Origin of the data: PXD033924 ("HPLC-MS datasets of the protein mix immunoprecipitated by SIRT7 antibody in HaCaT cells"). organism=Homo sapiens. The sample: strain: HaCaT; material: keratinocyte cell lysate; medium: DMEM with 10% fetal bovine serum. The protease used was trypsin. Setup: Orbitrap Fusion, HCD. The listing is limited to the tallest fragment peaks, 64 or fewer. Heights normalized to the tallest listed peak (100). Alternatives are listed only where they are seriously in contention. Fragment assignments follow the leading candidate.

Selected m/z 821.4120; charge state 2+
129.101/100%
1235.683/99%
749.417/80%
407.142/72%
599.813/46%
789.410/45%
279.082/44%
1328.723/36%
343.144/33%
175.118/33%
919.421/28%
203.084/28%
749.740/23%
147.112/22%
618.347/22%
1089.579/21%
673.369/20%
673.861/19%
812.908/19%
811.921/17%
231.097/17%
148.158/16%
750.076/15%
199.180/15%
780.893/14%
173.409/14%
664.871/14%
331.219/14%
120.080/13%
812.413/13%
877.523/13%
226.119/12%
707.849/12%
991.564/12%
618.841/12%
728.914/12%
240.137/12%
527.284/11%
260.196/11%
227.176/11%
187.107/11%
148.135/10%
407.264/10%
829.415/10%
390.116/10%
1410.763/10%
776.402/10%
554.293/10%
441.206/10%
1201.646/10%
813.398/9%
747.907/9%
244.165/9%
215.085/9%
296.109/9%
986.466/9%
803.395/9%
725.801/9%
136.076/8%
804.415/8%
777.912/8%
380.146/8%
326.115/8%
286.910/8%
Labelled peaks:
  147.112 y1 +K
  260.196 y2 +I
  407.264 y3 +F
  749.417 y7
  877.523 y8 +K
  991.564 y9 +N
  1235.683 y11 +PF
  618.347 y11++
  279.082 b2 +M(ox)M
  407.142 b3 +Q
  129.101 y1-H2O
  673.369 y12-H2O++
  673.861 y12-NH3++
  215.085 b2-CH4SO
  343.144 b3-CH4SO
  390.116 b3-NH3
  789.410 p-CH4SO++
  812.413 p-H2O++
  812.908 p-NH3++
  120.080 F immonium
Suggested sequence: M(ox)MQPFNKPSGTFIK [60%]; alternatively MM(ox)QPFNKPSGTFIK [35%]
Localization is not certain.
Protein's organism: Homo sapiens